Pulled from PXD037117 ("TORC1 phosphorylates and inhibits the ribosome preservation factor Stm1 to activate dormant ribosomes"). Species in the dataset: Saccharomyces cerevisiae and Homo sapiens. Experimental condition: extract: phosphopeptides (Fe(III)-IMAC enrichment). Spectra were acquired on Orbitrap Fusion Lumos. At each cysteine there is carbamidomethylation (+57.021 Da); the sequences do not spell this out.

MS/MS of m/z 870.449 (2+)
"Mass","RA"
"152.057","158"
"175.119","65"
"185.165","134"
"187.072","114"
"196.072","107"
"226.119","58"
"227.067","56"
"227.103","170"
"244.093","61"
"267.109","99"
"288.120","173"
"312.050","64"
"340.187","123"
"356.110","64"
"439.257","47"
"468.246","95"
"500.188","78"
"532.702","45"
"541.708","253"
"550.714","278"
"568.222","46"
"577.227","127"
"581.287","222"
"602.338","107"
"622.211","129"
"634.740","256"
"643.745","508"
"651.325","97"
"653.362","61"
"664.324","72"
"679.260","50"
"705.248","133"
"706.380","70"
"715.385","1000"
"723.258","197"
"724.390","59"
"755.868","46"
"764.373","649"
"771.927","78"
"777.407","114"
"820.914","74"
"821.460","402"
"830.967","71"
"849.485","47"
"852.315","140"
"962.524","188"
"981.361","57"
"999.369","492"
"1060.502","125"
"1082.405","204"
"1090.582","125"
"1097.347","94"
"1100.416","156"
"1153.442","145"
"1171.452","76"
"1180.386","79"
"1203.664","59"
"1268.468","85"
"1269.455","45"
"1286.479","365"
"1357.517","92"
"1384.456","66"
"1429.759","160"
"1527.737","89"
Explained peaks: 715.39 -> y13-H3PO4++; 764.37 -> y13++; 821.46 -> prec-H3PO4++; 581.29 -> y5; 962.52 -> y9-H3PO4; 1429.76 -> y13-H3PO4; 185.17 -> a2; 1060.50 -> y9; 1090.58 -> y10-H3PO4; 340.19 -> internal LPE; 777.41 -> y7-H3PO4; 602.34 -> y11-H3PO4++; 651.33 -> y11++; 468.25 -> internal PELQ; 1527.74 -> y13; 771.93 -> y14-H3PO4++; 820.91 -> y14++; 664.32 -> y6-H3PO4; 175.12 -> y1; 653.36 -> internal PELQGK; 1203.66 -> y11-H3PO4; 439.26 -> b4
Best hit: VLPELQGKLT(+79.97)GMAFR
Match confidence: secure, 99%
PTMs: phosphorylation on T10
Calculated monoisotopic mass: 1738.8841 Da
Share of listed intensity explained: 42%
Precursor neutral mass: 1738.883 Da